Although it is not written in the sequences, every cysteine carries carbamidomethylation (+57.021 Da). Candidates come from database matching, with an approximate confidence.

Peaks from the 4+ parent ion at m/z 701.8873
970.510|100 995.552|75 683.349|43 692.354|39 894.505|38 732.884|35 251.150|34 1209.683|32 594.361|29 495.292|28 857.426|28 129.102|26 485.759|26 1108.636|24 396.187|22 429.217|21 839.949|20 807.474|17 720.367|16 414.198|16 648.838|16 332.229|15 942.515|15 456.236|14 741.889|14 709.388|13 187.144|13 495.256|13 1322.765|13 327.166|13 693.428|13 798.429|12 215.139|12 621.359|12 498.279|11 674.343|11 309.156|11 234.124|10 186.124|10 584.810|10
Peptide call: LHTYRDAIPTQSVLTITSNVVYGKK
ID confidence: 0.99
Other candidates: none
Modifications: none
Theoretical neutral mass: 2803.5232 Da
Precursor error: -1.1 ppm
Matched intensity: 88%
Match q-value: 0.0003
Source protein: Formate acetyltransferase 1 (pflB, P09373)
Residues: 592-616
Precursor neutral mass: 2803.520 Da
Marked peaks: 129.10: y1-H2O, 186.12: internal GK, 187.14: internal LT-CO, 215.14: internal LT, 251.15: b2, 309.16: internal PTQ-H2O, 327.17: internal PTQ, 332.23: y3, 414.20: internal PTQS, 429.22: b7^2, 485.76: b8^2, 495.29: y4, 498.28: y9^2, 584.81: b10^2, 594.36: y5, 648.84: b11^2, 683.35: b12-H2O^2, 692.35: b12^2, 693.43: y6, 732.88: b13-H2O^2, 741.89: b13^2, 798.43: b14^2, 807.47: y7, 839.95: b15-H2O^2, 857.43: b7, 894.51: y8, 942.52: a8, 970.51: b8, 995.55: y9, 1108.64: y10, 1209.68: y11, 1322.77: y12

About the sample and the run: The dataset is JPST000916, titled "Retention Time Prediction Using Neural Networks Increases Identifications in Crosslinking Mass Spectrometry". Sample origin: Escherichia coli. The sample: material: Fanconi anaemia monoubiquitin ligase complex; extract: SCX fractionation; fraction: SCX 25 to 28. The protein sample was treated with trypsin for digestion. The instrument in this experiment was Q Exactive.